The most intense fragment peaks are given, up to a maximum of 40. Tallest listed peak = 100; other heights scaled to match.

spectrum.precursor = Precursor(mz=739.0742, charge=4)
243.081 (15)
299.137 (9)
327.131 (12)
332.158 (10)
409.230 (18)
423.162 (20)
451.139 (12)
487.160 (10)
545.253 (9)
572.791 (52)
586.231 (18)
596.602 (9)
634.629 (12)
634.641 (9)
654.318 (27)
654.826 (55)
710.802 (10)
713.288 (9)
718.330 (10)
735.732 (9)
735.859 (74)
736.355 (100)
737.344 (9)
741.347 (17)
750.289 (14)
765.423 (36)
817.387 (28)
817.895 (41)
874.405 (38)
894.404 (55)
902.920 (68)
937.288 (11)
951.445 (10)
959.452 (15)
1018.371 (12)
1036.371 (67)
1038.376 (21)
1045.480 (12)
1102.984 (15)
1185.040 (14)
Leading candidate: VC[Carbamidomethyl]YYYDGDIGNYYYGQGHPMKPHR
ID confidence: 0.99
Alternative assignments: n/a
Modifications: carbamidomethylation on C2 | Formula: C134H181N35O38S2 | Calculated monoisotopic mass: 2952.2748 Da | Bonds covered: 13 of 23 | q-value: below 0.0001 | Protein: Histone deacetylase 2 (HDAC2, Q92769) | Location: 12-35 | Organism: Homo sapiens | Precursor neutral mass: 2952.268 Da | Order taken from the database: V1-Y3, G7-D8, G15-H18, P19-K21, P22-R24
Annotated peaks: 299.137: int YY-CO, 327.131: int YY, 409.230: y3, 423.162: b3, 487.160: int C[Carbamidomethyl]YY, 545.253: y13³⁺, 572.791: y10²⁺, 586.231: b4, 654.318: y11²⁺, 735.859: y12²⁺, 736.355: y12²⁺ M+1, 765.423: y6, 817.387: y13²⁺, 817.895: y13²⁺ M+1, 874.405: y14²⁺, 894.404: y15-NH3²⁺, 902.920: y15²⁺, 959.452: y16²⁺, 1018.371: b8-H2O, 1036.371: b8, 1045.480: y18²⁺, 1102.984: y19²⁺

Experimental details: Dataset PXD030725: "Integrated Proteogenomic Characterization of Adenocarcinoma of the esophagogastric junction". The biological material was derived from Homo sapiens. Proteomic and phosphoproteomic profiling of esophagogastric junction adenocarcinoma tumors and paired normal adjacent tissues from patients. The design supports tumor versus normal adjacent tissue comparisons and comparison of proteomic subtypes among tumors. Proteolytic enzyme: trypsin. Data acquired on autoflex.